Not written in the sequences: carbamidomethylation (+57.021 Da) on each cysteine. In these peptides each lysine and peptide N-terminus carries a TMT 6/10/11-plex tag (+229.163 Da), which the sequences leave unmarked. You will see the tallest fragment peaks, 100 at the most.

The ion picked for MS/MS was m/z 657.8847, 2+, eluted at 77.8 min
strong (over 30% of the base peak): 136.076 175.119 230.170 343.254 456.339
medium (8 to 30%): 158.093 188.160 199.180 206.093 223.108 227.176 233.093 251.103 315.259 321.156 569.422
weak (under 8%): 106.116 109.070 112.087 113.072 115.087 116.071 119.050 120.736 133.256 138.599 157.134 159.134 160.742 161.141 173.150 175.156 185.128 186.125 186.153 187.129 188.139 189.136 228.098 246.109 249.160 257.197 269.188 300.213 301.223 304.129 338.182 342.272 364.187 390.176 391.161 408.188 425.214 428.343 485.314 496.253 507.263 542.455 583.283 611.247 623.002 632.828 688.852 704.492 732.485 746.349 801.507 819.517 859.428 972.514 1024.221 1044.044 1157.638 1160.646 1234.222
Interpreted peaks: 230.170 is intact tag; 136.076 is Y immonium; 343.254 is b1; 456.339 is b2; 175.119 is y1; 569.422 is b3; 315.259 is a1; 223.108 is YS-CO internal; 158.093 is y1-NH3; 251.103 is YS internal; 199.180 is LI-CO internal; 227.176 is LI internal; 321.156 is y2-NH3; 233.093 is YS-H2O internal; 732.485 is b4; 408.188 is y3-NH3; 338.182 is y2; 112.087 is R-NH3 immonium; 583.283 is y5; 819.517 is b5; 246.109 is SAS internal; 859.428 is y7; 801.507 is b5-H2O; 496.253 is y4; 746.349 is y6; 972.514 is y8; 704.492 is a4; 364.187 is IYS internal; 425.214 is y3; 428.343 is a2; 228.098 is SAS-H2O internal
Peptide call: LLIYSASYR
Certainty: 99%
Formula: C59[13C]4H100N13[15N]O16; Precursor error: +0.2 ppm; Matched intensity: 73%; Bond coverage: 8 of 8; Residues the ladder does not order: none

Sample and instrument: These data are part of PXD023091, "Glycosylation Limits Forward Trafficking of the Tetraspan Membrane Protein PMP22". The sample was sourced from Homo sapiens. Experimental condition: strain: HEK293; material: cell lysate; treatment: anti-myc co-immunoprecipitation (PMP22 bait); extract: anti-myc immunoprecipitate; method: TMT 6-plex, MudPIT LC-MS/MS. Cleaved with trypsin. Dissociation method: HCD.